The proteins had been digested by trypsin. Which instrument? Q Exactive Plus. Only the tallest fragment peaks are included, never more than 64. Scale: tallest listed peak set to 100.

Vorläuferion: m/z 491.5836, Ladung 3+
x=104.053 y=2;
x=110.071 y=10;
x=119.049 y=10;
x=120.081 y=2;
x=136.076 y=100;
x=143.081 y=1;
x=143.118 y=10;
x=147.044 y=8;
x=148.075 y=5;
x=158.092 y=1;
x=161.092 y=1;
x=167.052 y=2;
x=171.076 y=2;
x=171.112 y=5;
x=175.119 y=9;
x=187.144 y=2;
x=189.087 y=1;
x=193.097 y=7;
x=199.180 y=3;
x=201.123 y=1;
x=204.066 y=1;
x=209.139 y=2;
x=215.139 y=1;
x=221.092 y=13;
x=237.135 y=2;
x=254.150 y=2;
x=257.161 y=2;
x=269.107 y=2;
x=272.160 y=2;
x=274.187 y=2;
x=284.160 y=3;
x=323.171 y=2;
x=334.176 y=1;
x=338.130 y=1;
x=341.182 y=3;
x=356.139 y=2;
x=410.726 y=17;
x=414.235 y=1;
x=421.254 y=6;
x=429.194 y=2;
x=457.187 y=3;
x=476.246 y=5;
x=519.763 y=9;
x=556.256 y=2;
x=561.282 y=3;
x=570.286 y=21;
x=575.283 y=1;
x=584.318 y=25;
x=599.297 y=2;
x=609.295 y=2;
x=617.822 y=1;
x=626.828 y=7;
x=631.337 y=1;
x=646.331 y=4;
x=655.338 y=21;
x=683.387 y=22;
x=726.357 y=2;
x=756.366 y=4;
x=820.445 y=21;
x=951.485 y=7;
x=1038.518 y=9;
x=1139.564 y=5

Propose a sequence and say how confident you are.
{"YGLTSMHVYFVR": "99%"}

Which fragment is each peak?
104.053: immonium M
110.071: immonium H
120.081: immonium F
136.076: immonium Y
143.118: int GL-CO
158.092: y1-NH3
161.092: int TS-CO
171.076: int TS-H2O
171.112: int GL
175.119: y1
187.144: int LT-CO
189.087: int TS
193.097: a2
209.139: int HV-CO
215.139: int LT
221.092: b2
237.135: int HV
254.150: int GLT-H2O
257.161: y2-NH3
269.107: int MH
272.160: int GLT
274.187: y2
334.176: b3
338.130: int SMH-H2O
356.139: int SMH
410.726: y6^2+
421.254: y3
457.187: int TSMH
476.246: y7^2+
519.763: y8^2+
561.282: y9-H2O^2+
570.286: y9^2+
584.318: y4
617.822: y10-H2O^2+
626.828: y10^2+
646.331: y11-H2O^2+
655.338: y11^2+
683.387: y5
820.445: y6
951.485: y7
1038.518: y8
1139.564: y9

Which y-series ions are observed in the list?
y1, y2, y3, y4, y5, y6, y7, y8, y9, y10 and y11.

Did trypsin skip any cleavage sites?
Count: 0.

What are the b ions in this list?
b2 and b3.

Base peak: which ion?
m/z 136.076 is labelled immonium Y, which refers to the immonium ion of tyrosine.